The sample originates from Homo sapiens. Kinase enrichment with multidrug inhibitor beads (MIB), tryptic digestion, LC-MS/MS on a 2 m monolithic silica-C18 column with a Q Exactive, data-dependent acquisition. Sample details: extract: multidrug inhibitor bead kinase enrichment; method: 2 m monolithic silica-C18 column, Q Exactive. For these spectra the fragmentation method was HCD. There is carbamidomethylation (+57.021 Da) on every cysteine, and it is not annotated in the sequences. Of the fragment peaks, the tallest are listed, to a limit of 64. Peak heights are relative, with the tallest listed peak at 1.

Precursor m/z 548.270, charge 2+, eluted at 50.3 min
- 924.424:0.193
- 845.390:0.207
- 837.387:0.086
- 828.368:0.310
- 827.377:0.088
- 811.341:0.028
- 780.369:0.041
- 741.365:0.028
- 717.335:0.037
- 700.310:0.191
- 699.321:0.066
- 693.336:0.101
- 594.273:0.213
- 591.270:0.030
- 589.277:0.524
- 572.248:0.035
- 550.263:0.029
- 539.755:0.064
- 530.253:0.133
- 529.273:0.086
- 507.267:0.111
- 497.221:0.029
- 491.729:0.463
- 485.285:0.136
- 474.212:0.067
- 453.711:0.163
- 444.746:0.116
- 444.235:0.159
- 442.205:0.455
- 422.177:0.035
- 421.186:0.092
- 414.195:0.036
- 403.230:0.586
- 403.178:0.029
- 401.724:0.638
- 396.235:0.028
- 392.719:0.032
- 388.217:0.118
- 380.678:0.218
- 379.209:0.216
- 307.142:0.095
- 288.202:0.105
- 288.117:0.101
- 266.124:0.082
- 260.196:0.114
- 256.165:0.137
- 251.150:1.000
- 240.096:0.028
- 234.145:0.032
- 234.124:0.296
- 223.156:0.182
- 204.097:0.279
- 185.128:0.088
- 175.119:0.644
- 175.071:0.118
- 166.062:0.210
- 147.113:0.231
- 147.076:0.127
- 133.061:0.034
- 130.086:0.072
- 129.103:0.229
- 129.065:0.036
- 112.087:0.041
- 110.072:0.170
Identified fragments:
110.072 → imm(H)
129.103 → y(1)-H2O
130.086 → y(1)-NH3
147.113 → y(1)
223.156 → a(2)
251.150 → b(2)
307.142 → y(2)
379.209 → b(3)
403.178 → y(3)-H2O
421.186 → y(3)
474.212 → y(4)-H2O
491.729 → y(8)^2
507.267 → b(4)
539.755 → prec-NH3^2
572.248 → y(5)-NH3
589.277 → y(5)
700.310 → y(6)-NH3
717.335 → y(6)
828.368 → y(7)-NH3
845.390 → y(7)
Candidates, best first:
1. LHQQPANCK	0.99
Modifications: only the fixed ones
Molecular formula: C45H74N16O14S
Source protein: Cyclin-A2 (CCNA2, P20248)
Location: 320-328
Taxon: Homo sapiens
Order not fixed by the main ion series: P5-A6